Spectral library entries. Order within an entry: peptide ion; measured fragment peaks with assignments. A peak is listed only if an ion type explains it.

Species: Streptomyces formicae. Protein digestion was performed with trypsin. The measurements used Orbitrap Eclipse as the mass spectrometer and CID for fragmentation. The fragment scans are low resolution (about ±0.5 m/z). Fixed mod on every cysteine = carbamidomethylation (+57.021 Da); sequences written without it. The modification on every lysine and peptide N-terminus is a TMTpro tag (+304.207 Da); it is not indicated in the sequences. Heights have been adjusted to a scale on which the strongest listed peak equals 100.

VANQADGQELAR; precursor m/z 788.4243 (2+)
359.17 6 = y3 | 376.30 9 = a1 | 404.31 21 = b1 | 475.27 7 = b2 | 589.34 7 = b3
673.36 100 = y6 | 717.46 7 = b4 | 760.42 3 = a5 | 770.33 16 = y7-18 or b5-18 | 779.40 6 = p-18^2+
859.44 7 = y8 | 886.48 2 = b6-17 | 903.52 77 = b6 | 969.46 3 = y9-18 | 987.56 5 = y9
1084.45 2 = y10-17 | 1088.57 4 = b8 | 1101.54 13 = y10 | 1172.56 48 = y11 | 1173.53 7 = y11 M+1
1217.68 9 = b9 | 1401.67 6 = b11 | 1402.79 3 = b11 M+1
ID confidence: 0.99

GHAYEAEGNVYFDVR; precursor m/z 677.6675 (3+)
250.10 16 = b2^2+ | 274.19 37 = y2 | 285.61 18 = b3^2+ | 367.23 30 = b4^2+ | 389.18 15 = y3
431.71 77 = b5^2+ | 467.25 87 = b6^2+ | 499.28 27 = b2 | 531.72 85 = b7^2+ | 536.32 25 = y4
560.23 55 = b8^2+ | 570.41 23 = b3 | 617.26 67 = b9^2+ | 666.81 100 = b10^2+ | 699.36 94 = y5
700.17 13 = y5 M+1 | 748.30 37 = b11^2+ | 798.50 21 = y6 | 821.80 14 = b12^2+ | 835.56 15 = y14^2+
879.42 61 = b13^2+ | 912.48 32 = y7 | 928.82 17 = b14^2+ | 969.49 81 = y8 | 970.50 27 = y8 M+1
1098.51 26 = y9 | 1099.48 17 = y9 M+1 | 1169.57 26 = y10 | 1170.48 15 = y10 M+1
ID confidence: 0.99

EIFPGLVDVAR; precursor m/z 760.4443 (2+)
246.11 3 = y2 | 345.16 51 = y3 | 434.20 50 = b1 | 460.35 4 = y4 | 547.29 47 = b2
666.46 9 = a3 | 694.40 86 = b3 | 729.33 7 = y7 | 751.37 13 = p-18^2+ | 808.54 3 = y8-18
826.48 75 = y8 | 827.47 12 = y8 M+1 | 848.41 8 = b5 | 956.44 4 = y9-17 | 961.59 20 = b6
973.56 56 = y9 | 1060.67 15 = b7 | 1086.67 89 = y10 | 1087.52 14 = y10 M+1 | 1175.68 100 = b8
1176.65 9 = b8 M+1 | 1274.70 7 = b9 | 1345.73 19 = b10
ID confidence: 0.99